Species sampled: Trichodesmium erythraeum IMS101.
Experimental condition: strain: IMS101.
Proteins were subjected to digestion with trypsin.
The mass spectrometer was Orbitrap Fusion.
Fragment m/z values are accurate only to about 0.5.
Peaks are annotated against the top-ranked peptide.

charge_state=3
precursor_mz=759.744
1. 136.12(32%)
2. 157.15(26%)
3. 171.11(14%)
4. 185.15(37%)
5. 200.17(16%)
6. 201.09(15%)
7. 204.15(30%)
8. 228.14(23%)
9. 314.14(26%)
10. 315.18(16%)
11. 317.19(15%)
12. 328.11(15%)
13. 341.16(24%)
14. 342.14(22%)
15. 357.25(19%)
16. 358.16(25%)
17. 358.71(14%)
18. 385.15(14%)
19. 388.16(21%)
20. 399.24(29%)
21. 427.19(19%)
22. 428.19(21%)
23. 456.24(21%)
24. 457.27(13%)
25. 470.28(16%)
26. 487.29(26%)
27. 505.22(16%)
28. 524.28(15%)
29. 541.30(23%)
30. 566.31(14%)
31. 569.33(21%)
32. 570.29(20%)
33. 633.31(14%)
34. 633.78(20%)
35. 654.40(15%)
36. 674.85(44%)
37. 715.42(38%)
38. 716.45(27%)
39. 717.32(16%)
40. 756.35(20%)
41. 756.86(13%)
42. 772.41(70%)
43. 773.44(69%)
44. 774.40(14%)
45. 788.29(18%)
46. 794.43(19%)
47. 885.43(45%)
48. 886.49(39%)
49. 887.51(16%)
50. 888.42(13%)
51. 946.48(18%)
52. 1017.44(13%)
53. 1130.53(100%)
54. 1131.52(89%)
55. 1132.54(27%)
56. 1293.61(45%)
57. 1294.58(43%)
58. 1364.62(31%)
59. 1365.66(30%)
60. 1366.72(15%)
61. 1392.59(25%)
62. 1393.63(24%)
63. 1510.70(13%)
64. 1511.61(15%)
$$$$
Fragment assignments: y2 +GK = 204.15 | y3 +I = 317.19 | y4 +A = 388.16 | y5 +V = 487.29 | y7 +PM = 715.42 | y7²⁺ = 358.16 | y8 +G = 772.41 | y9 +I = 885.43 | y14 = 1510.70 | y14²⁺ = 756.35 | b2 +LA = 185.15 | b3 +E = 314.14 | b4 +L = 427.19 | b6 +IN = 654.40 | b10 = 1130.53 | b11 +Y = 1293.61 | b12 +V = 1392.59 | y5-NH3 = 470.28 | y12-H2O²⁺ = 633.78 | a2 = 157.15 | a4 = 399.24 | Y immonium = 136.12 | b10 isotope = 1131.52 | b11 isotope = 1294.58 | b12 isotope = 1393.63 | y14 isotope = 1511.61
Match: LAELINLPEDYVIGPMVAIGK with a sodium ion in place of a proton (+21.982 Da); the site is not settled [90%]
Protein: Nitroreductase (Tery_2657, Q111H3) | Residues: 157-177 | Observed mass: 2276.210 Da